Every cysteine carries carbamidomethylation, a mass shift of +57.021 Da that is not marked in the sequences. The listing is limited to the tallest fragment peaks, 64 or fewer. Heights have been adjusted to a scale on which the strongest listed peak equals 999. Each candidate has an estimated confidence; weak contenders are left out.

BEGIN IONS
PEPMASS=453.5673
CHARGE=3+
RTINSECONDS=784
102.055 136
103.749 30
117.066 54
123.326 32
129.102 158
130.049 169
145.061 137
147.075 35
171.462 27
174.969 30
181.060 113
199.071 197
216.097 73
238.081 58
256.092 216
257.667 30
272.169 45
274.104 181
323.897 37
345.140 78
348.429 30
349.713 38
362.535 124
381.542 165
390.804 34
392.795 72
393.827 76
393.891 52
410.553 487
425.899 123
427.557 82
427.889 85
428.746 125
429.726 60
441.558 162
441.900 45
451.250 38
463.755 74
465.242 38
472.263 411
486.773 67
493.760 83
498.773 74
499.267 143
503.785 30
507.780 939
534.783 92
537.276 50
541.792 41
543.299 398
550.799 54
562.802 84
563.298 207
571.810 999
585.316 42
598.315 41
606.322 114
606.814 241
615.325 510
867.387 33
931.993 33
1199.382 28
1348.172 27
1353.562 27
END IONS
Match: [+42.0106]-SSGAASGTGRGRPR [near certain]
Modified residues: acetylation on the N-terminus; Calculated mass: 1357.6811 Da; Error: -0.7 ppm; Explained intensity: 76%; Bond coverage: 8 of 13; Organism: Homo sapiens; Order not fixed by the main ion series: G7-T8, G9-R12, P13-R14
Assignments: {"571.81": "y12++", "507.78": "y10++", "615.33": "y13++", "410.55": "y13+++", "472.26": "y9++", "543.30": "y11++", "606.81": "y13-NH3++", "256.09": "b3-H2O", "563.30": "y12-NH3++", "199.07": "b2-H2O", "274.10": "b3", "130.05": "b1", "381.54": "y12+++", "499.27": "y10-NH3++", "145.06": "int. SG", "102.06": "a1", "428.75": "y8++", "362.54": "y11+++", "606.32": "y13-H2O++", "534.78": "y11-NH3++", "562.80": "y12-H2O++", "345.14": "b4", "498.77": "y10-H2O++", "216.10": "int. SGA", "117.07": "int. SG-CO", "272.17": "y2", "349.71": "y6++"}

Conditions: Species sampled: Homo sapiens. Proteins were proteolysed with trypsin. The data were collected using HCD fragmentation.